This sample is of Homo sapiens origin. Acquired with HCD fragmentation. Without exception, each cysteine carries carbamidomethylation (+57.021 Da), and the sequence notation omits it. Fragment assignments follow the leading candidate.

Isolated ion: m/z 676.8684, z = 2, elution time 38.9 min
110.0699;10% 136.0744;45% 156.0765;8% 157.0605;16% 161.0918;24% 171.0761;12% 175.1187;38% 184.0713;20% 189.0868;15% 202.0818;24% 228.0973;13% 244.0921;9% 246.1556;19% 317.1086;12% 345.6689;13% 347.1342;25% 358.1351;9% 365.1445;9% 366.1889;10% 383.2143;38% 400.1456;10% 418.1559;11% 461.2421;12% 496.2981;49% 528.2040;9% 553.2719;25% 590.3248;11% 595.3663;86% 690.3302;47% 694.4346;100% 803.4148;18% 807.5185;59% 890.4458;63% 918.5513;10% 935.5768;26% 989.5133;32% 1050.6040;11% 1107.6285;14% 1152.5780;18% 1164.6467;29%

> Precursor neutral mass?
It is 1351.722 Da, since (m/z − 1.00728) × 2 gives that value.

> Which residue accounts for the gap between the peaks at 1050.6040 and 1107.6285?
Difference 57.0245, in line with glycine (G) (residue mass 57.0215).

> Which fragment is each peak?
y1 175.1187
y2 246.1556
y3 383.2143
y4 496.2981
y5 595.3663
y6 694.4346
y7 807.5185
y8 935.5768
y9 1050.6040
y10 1107.6285
y11 1164.6467
b2 189.0868
b5 418.1559
y3-NH3 366.1889
y8-NH3 918.5513
b2-H2O 171.0761
b3-H2O 228.0973
b5-H2O 400.1456
b6-H2O 528.2040
a2 161.0918
int SGG-H2O 184.0713
int SGG 202.0818
int DQ 244.0921
int SGGD 317.1086
int GGDQ 358.1351
imm. H 110.0699

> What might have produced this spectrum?
TSGGDQLVVLHAR (0.99)

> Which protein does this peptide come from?
Unconventional myosin-Ig (MYO1G, B0I1T2), residues 922 to 934.